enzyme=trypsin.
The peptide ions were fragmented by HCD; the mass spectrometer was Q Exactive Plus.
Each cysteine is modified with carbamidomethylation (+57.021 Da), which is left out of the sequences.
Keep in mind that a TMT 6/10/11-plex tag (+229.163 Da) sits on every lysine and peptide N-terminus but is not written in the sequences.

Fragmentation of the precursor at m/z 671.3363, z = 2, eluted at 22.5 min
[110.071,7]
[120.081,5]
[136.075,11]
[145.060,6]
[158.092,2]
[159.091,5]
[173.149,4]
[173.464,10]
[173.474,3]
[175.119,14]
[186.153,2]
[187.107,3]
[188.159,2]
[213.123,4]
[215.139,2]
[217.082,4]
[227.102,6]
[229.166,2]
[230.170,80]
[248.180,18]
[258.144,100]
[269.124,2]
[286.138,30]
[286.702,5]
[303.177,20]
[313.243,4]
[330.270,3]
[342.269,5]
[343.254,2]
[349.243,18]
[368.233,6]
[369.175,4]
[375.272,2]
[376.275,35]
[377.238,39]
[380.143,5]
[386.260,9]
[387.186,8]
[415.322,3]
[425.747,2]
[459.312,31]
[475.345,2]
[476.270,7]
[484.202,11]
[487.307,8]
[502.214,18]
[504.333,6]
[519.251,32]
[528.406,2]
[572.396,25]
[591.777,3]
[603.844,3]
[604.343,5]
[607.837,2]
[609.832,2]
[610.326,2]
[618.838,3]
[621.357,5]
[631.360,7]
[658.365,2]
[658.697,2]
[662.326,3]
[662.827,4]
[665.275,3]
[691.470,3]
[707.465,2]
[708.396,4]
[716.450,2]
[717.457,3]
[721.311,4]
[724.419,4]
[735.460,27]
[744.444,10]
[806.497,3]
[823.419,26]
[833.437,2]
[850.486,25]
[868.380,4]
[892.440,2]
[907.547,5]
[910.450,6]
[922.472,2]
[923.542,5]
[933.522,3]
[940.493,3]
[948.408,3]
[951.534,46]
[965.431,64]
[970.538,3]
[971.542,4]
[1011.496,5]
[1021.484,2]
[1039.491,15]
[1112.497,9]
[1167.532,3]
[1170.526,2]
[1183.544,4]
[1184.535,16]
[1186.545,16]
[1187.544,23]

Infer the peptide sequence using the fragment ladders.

The precursor, m/z 671.3363 with charge state 2+, has neutral mass 1340.658 Da.

With water plus a proton (19.018) as the starting point, the y ladder from the C-terminus reads:
y1 175.119: +156.101 = R
y2 303.177: +128.058 = Q
y4 519.251: +216.074 = possibly D + T, or E + S (order not shown)
y6 721.311: +202.060 = possibly A + M, or D + S (order not shown)
y7 868.380: +147.069 = F
y8 965.431: +97.051 = P
Taking the last y ion from MH+ leaves 376.23 = F with the terminal +229.16

Series: b; read from: N-terminus; start: a proton (1.007):
b1 377.238: +376.231 = F with the terminal +229.16
b3 621.357: +244.119 = possibly F + P, or L/I + M (order not shown)
b4 708.396: +87.039 = S
b5 823.419: +115.023 = D
b6 910.450: +87.031 = S
b7 1039.491: +129.041 = E
Difference between MH+ less water and the last b ion: 284.16 = possibly Q + R (order not shown)

Sequence matched: FPFSDSEQR (theoretical mass 1340.656 Da).

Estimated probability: 99%
Peak annotations: immonium F 120.081, y1-NH3 158.092, y1 175.119, tag ion 230.170, y2 303.177, a1 349.243, b1 377.238, y4 519.251, b3 621.357, precursor-H2O++ 662.326, precursor-NH3++ 662.827, b4 708.396, y6 721.311, b5 823.419, y7 868.380, b6-H2O 892.440, b6 910.450, y8-NH3 948.408, y8 965.431, a7 1011.496, b7-H2O 1021.484, b7 1039.491